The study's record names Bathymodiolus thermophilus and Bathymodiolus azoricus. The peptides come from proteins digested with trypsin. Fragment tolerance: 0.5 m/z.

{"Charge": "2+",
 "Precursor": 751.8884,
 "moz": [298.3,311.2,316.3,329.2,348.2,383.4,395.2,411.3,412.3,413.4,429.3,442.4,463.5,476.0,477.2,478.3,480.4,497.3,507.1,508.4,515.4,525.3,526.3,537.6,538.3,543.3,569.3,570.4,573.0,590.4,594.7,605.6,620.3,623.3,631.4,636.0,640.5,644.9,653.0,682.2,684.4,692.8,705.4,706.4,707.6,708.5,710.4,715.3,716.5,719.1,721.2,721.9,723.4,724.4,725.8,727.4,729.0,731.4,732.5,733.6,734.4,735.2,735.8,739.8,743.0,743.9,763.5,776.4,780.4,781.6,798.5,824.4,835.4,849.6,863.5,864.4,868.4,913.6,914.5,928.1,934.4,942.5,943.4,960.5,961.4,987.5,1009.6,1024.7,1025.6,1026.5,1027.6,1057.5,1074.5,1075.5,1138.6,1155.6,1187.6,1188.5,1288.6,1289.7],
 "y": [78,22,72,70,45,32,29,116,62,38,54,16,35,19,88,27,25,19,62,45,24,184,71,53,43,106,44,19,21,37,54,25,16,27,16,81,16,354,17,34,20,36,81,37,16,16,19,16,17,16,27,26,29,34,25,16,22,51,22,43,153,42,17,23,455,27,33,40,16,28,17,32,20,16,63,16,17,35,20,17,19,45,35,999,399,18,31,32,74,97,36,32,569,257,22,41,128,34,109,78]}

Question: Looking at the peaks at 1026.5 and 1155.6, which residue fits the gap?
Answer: It works out to 129.1, which fits glutamate (E) (residue mass 129.0).

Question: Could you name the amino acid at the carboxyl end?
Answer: K, lysine.

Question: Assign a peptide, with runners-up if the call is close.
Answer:
1) TLTINPSADLESNK [0.99]

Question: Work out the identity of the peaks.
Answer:
316.3  b3
348.2  y3
411.3  b4-H2O
429.3  b4
477.2  y4
478.3  y4 isotope
515.4  a5
525.3  b5-H2O
543.3  b5
590.4  y5
623.3  b6-NH3
636.0  y12-H2O++
644.9  y12++
705.4  y6
706.4  y6 isotope
727.4  b7
743.0  prec-H2O++
776.4  y7
863.5  y8
864.4  y8 isotope
913.6  b9
914.5  b9 isotope
942.5  y9-H2O
960.5  y9
961.4  y9 isotope
1009.6  b10-NH3
1026.5  b10
1027.6  b10 isotope
1057.5  y10-NH3
1074.5  y10
1075.5  y10 isotope
1138.6  b11-NH3
1155.6  b11
1187.6  y11
1188.5  y11 isotope
1288.6  y12
1289.7  y12 isotope

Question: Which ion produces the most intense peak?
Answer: The signal at m/z 960.5 corresponds to y9, namely the last 9 residues (PSADLESNK), charge 1+.

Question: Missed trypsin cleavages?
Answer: None were missed.

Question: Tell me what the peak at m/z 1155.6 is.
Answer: m/z 1155.6 = b11; the first 11 residues (TLTINPSADLE), charge 1+.